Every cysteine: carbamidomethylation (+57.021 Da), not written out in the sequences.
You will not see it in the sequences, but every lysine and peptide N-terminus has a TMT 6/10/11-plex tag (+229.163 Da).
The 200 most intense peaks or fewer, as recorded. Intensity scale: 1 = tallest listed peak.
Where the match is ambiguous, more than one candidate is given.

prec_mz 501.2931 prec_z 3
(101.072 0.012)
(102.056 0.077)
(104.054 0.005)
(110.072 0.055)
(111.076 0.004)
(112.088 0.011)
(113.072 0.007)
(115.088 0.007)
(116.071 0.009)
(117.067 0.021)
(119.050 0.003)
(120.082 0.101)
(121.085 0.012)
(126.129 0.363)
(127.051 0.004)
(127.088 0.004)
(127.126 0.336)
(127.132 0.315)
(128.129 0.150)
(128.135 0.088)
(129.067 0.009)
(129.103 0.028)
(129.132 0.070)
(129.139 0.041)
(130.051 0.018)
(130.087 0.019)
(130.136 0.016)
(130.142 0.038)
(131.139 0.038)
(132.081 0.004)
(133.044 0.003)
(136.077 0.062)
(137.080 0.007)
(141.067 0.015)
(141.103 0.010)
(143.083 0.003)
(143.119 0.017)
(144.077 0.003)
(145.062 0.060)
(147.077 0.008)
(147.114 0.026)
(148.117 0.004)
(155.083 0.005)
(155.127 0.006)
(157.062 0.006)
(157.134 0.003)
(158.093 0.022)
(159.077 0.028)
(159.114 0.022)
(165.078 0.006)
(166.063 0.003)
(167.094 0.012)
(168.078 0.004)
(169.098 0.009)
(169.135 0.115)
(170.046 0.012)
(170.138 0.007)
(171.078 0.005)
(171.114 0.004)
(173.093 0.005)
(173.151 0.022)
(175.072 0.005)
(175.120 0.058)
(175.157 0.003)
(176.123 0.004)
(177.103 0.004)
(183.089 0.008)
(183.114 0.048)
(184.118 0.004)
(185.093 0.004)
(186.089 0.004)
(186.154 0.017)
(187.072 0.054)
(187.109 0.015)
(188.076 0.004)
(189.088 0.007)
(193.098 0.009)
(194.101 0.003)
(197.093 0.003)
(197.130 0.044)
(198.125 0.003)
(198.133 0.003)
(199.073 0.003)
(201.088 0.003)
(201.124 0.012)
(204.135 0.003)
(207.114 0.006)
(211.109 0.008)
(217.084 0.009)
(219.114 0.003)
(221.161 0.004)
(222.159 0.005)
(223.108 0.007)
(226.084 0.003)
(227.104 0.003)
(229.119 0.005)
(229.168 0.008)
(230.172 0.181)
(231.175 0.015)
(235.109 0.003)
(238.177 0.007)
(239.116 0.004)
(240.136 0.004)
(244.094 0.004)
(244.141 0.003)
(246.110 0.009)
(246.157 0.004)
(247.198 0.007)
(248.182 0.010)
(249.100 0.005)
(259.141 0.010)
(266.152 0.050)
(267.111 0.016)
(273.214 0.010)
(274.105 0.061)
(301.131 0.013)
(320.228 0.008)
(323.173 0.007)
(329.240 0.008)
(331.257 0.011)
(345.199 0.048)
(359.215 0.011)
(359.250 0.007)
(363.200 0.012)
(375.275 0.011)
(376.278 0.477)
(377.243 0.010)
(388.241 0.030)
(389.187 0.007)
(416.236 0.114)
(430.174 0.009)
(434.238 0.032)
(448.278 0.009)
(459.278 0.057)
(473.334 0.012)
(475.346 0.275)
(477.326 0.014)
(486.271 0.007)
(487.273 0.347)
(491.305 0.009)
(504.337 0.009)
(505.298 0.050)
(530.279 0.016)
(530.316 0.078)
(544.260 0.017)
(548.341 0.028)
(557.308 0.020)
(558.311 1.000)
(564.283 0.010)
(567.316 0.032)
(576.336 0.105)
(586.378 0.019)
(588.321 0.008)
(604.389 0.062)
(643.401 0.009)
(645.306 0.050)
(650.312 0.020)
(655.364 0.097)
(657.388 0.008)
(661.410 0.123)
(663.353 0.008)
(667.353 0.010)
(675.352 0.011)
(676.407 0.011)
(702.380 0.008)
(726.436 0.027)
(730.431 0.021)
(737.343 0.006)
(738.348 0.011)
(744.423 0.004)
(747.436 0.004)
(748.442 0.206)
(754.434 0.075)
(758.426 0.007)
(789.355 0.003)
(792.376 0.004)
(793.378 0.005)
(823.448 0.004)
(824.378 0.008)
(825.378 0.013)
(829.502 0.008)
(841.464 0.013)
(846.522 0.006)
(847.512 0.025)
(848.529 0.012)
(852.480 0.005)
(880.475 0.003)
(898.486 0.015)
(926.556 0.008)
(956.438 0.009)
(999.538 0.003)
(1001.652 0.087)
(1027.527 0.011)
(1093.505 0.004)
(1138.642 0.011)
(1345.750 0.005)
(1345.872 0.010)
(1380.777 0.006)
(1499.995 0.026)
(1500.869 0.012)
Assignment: DAAAPVSGEVK [0.99]
Molecular formula: C60[13C]8H114N14[15N]2O21 | Theoretical neutral mass: 1500.8554 Da | Mass error: +1.4 ppm | Explained intensity: 75%
Peak identities:
Imm-E 102.056
internal-AA-CO 115.088
internal-SG-CO 117.067
reporter 126.129
internal-SG-H2O 127.051
reporter 127.126
reporter 127.132
reporter 128.129
reporter 128.135
reporter 129.132
reporter 129.139
reporter 130.136
reporter 130.142
reporter 131.139
internal-AP-CO 141.103
internal-AA 143.083
internal-SG 145.062
internal-GE-CO 159.077
internal-VS-CO 159.114
internal-AP 169.098
internal-PV-CO 169.135
internal-PV-CO 13C 170.138
internal-GE 187.072
internal-VS 187.109
internal-GE 13C 188.076
internal-PV 197.130
internal-PV 13C 198.133
internal-EV-CO 201.124
internal-EV-H2O 211.109
internal-EV 229.119
tag ion 230.172
tag ion 13C 231.175
y2^2 238.177
internal-AAP 240.136
internal-SGE 274.105
b1 345.199
y1-NH3 359.250
y1 376.278
a2 388.241
b2 416.236
a3 459.278
y2 475.346
b3 487.273
a4 530.316
b4 558.311
y3-H2O 586.378
y3 604.389
y4-H2O 643.401
b5 655.364
y4 661.410
a6 726.436
y5-H2O 730.431
y5 748.442
b6 754.434
b7-H2O 823.448
y6-H2O 829.502
b7 841.464
y6 847.512
b8-H2O 880.475
b8 898.486
y7-H2O 926.556
a9 999.538
b9 1027.527

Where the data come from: The sample was sourced from Cupriavidus necator H16. Recorded for this sample: strain: H16; material: cells. The digest was prepared with trypsin. Spectra from Q Exactive. Fragment m/z values are singly charged equivalents where a charge could be assigned, and as recorded otherwise.